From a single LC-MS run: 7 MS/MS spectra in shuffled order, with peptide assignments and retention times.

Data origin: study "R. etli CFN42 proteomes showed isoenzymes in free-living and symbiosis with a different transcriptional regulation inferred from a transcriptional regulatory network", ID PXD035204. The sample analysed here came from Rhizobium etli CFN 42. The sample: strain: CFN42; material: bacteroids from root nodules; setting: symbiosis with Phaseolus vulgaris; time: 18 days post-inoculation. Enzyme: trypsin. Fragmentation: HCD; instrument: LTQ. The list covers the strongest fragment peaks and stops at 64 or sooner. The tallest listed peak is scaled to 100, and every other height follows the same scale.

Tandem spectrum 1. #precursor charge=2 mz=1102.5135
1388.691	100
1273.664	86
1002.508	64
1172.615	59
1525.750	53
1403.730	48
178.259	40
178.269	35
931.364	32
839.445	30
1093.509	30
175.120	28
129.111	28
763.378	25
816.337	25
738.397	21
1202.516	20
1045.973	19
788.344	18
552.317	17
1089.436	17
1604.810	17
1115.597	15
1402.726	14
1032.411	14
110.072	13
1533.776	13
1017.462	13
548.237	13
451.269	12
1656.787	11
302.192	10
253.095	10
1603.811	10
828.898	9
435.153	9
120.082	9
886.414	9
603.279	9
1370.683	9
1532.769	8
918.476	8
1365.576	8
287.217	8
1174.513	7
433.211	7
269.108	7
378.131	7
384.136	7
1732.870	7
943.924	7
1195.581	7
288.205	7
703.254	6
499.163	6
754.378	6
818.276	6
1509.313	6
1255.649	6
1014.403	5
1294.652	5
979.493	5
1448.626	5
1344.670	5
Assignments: y1 = 175.120, y2 = 288.205, y3 = 451.269, y4 = 552.317, y5 = 738.397, y6 = 839.445, y7 = 1002.508, y8 = 1115.597, y9 = 1172.615, y10 = 1273.664, y11 = 1388.691, y12 = 1525.750, y12++ = 763.378, y13 = 1656.787, y13++ = 828.898, y14++ = 886.414, y15++ = 943.924, y16++ = 1017.462, y17++ = 1045.973, b4 = 433.211, b5 = 548.237, b7 = 816.337, b8 = 931.364, b9 = 1032.411, b10 = 1089.436, b11 = 1202.516, b12 = 1365.576, y10-H2O = 1255.649, y11-H2O = 1370.683, y12-H2O++ = 754.378, b9-H2O = 1014.403, b13-H2O = 1448.626, a7 = 788.344, p-H2O++ = 1093.509, int HD = 253.095, int MH = 269.108, int FDD = 378.131, int DMH = 384.136, int GFDD = 435.153, int DDMH = 499.163, Imm-H = 110.072, Imm-F = 120.082
Suggested sequence: IGFDDMHDTGIYTWTYLR
Conf.: 99%
Eluted at 165.4 min

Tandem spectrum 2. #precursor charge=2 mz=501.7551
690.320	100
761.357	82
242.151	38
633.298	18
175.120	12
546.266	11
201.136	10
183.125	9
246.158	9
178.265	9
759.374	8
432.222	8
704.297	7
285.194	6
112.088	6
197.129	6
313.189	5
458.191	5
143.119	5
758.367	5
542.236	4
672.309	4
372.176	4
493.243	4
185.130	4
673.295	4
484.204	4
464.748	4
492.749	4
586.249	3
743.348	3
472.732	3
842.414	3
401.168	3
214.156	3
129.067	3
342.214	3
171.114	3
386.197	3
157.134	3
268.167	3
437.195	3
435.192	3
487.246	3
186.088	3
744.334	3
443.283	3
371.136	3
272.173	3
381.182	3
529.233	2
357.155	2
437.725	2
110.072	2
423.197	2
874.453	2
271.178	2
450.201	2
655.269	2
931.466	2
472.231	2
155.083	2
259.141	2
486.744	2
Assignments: y1 = 175.120, y2 = 246.158, y4 = 432.222, y5 = 546.266, y6 = 633.298, y7 = 690.320, y8 = 761.357, y8++ = 381.182, y9++ = 437.725, y10 = 931.466, b2 = 129.067, b3 = 242.151, b4 = 313.189, y7-H2O = 672.309, y7-NH3 = 673.295, y8-H2O = 743.348, y8-NH3 = 744.334, y8-H2O++ = 372.176, a3 = 214.156, a4 = 285.194, p-H2O++ = 492.749, p-NH3++ = 493.243, int GL-CO = 143.119, int LA-CO = 157.134, int GL = 171.114, int LA = 185.130, Imm-R-NH3 = 112.088
Suggested sequence: AGLAGSNGEAR
Conf.: 99%
Eluted at 30.0 min

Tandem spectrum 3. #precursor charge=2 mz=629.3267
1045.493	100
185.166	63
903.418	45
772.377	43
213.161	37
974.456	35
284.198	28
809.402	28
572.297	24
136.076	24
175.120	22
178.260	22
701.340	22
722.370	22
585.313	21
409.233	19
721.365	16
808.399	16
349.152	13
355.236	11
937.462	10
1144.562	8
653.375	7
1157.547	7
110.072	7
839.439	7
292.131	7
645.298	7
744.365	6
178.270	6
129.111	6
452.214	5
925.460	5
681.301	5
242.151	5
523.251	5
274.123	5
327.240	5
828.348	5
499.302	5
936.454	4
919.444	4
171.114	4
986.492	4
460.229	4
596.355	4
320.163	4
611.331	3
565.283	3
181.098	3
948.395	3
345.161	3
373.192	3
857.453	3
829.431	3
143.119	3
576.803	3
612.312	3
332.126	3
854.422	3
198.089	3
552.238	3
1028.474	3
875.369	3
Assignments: y1 = 175.120, y3 = 409.233, y4 = 572.297, y5 = 701.340, y6 = 772.377, y7 = 903.418, y7++ = 452.214, y8 = 974.456, y9 = 1045.493, y9++ = 523.251, y10 = 1144.562, b2 = 213.161, b3 = 284.198, b4 = 355.236, y9-NH3 = 1028.474, a2 = 185.166, a4 = 327.240, int VA-CO = 143.119, int VA = 171.114, int VAA = 242.151, int AAM = 274.123, int MAE = 332.126, int AAMA = 345.161, int VAAM = 373.192, Imm-H = 110.072, Imm-Y = 136.076
Suggested sequence: IVAAMAEYPHR
Conf.: 99%
Eluted at 62.8 min

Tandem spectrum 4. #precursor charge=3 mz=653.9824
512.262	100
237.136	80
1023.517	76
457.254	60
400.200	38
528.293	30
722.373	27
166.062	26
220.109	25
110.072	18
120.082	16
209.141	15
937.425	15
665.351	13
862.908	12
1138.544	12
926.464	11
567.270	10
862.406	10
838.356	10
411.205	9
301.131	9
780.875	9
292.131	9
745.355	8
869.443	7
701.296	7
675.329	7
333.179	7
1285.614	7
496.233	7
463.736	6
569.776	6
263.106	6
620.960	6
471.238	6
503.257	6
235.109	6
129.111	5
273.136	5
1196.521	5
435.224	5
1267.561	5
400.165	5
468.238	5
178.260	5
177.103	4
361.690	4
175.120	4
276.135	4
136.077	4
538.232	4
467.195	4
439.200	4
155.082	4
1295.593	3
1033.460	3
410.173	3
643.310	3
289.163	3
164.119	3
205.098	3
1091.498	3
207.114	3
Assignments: y1 = 175.120, y3 = 289.163, y5 = 457.254, y6 = 528.293, y7 = 665.351, y7++ = 333.179, y8 = 722.373, y8++ = 361.690, y9 = 869.443, y9++ = 435.224, y10 = 926.464, y10++ = 463.736, y11 = 1023.517, y11++ = 512.262, y12 = 1138.544, y12++ = 569.776, y13 = 1285.614, y13++ = 643.310, y15++ = 745.355, y16++ = 780.875, y17++ = 862.406, y18+++ = 620.960, b2 = 237.136, b3 = 400.200, b4 = 471.238, b6 = 675.329, b8 = 937.425, b10 = 1091.498, b12 = 1295.593, a2 = 209.141, int PG = 155.082, int GF-CO = 177.103, int GF = 205.098, int YA-CO = 207.114, int YA = 235.109, int FD = 263.106, int HY-CO = 273.136, int AGF = 276.135, int YAG = 292.131, int HY = 301.131, int FFD = 410.173, int YAGF = 439.200, int GFFD = 467.195, int PGFGH = 496.233, int PGFGHA = 567.270, Imm-H = 110.072, Imm-F = 120.082, Imm-Y = 136.077, y17++ isotope = 862.908
Suggested sequence: VHYAGFFDPGFGHAPAGGR
Conf.: 99%
Eluted at 103.3 min

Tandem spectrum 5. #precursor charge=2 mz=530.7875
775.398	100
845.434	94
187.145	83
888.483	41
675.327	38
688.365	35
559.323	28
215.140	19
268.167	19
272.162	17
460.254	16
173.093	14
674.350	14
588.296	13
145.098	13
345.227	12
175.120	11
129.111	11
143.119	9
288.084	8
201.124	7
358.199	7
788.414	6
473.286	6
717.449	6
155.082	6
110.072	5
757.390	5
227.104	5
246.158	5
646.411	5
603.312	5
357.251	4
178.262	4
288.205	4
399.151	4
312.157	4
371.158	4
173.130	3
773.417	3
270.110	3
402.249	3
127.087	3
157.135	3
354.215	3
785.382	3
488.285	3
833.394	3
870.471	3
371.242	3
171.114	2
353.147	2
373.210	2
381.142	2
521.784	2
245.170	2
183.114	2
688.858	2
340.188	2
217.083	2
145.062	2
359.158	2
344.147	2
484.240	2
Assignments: y1 = 175.120, y2 = 246.158, y3 = 345.227, y4 = 460.254, y5 = 559.323, y6 = 688.365, y7 = 775.398, y8 = 888.483, b2 = 173.093, b4 = 373.210, y7-H2O = 757.390, y8-H2O = 870.471, b2-H2O = 155.082, b3-H2O = 268.167, b5-H2O = 484.240, a2 = 145.098, p-H2O++ = 521.784, int VA-CO = 143.119, int VA = 171.114, int LS-CO = 173.130, int LS-H2O = 183.114, int LS = 201.124, int SE = 217.083, int EVD = 344.147
Suggested sequence: ATLSEVDVAR
Conf.: 99%
Looks chimeric with: TIGISGC(cam)PVR/2 at m/z 530.29, with b2 = 215.140, b3 = 272.162, y3 = 371.242, y5 = 588.296, y6 = 675.327, y7 = 788.414, y8 = 845.434
Eluted at 67.3 min

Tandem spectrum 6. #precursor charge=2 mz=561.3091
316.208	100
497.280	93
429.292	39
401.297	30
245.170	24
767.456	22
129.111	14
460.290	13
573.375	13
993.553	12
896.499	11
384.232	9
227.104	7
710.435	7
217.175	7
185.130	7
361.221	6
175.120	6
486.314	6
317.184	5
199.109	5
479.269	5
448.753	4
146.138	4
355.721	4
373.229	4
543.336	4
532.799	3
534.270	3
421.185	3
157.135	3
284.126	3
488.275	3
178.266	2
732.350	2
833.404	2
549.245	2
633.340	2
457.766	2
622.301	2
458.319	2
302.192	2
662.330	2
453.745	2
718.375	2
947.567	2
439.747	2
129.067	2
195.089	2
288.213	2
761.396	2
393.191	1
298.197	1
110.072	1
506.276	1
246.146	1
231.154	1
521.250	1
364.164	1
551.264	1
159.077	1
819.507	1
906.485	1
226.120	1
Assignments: y1 = 175.120, y3 = 361.221, y4 = 460.290, y5 = 573.375, y6 = 710.435, y6++ = 355.721, y7 = 767.456, y7++ = 384.232, y8 = 896.499, y8++ = 448.753, y9 = 993.553, y9++ = 497.280, y10++ = 532.799, b2 = 129.067, b3 = 226.120, b6 = 549.245, b7 = 662.330, b8 = 761.396, y8-H2O++ = 439.747, y9-H2O++ = 488.275, a6 = 521.250, int GH = 195.089, int PE-CO = 199.109, int PE = 227.104, int PEG = 284.126, int PEGH = 421.185, int PEGHI = 534.270, int PEGHIV = 633.340, Imm-H = 110.072
Suggested sequence: GAPEGHIVSVR
Conf.: 99%
Eluted at 41.8 min

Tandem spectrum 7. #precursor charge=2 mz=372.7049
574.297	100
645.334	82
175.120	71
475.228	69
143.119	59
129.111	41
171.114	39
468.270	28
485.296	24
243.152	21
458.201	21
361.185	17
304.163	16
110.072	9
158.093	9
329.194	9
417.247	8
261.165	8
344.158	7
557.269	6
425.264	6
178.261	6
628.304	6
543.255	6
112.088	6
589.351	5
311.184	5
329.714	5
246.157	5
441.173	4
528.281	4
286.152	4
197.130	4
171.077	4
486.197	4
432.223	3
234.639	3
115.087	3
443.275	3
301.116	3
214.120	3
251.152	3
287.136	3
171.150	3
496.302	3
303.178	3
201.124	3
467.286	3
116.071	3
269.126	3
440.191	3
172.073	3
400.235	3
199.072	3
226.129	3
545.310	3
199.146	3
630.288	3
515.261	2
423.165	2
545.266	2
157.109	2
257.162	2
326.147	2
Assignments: y1 = 175.120, y2 = 304.163, y3 = 361.185, y4 = 475.228, y5 = 574.297, y6 = 645.334, b2 = 171.114, y1-H2O = 157.109, y1-NH3 = 158.093, y2-H2O = 286.152, y2-NH3 = 287.136, y3-NH3 = 344.158, y4-NH3 = 458.201, y5-NH3 = 557.269, y6-NH3 = 628.304, a2 = 143.119, int NG = 172.073, int VN = 214.120, int NGE = 301.116, Imm-R-NH3 = 112.088
Suggested sequence: VAVNGER
Conf.: 99%
Eluted at 27.8 min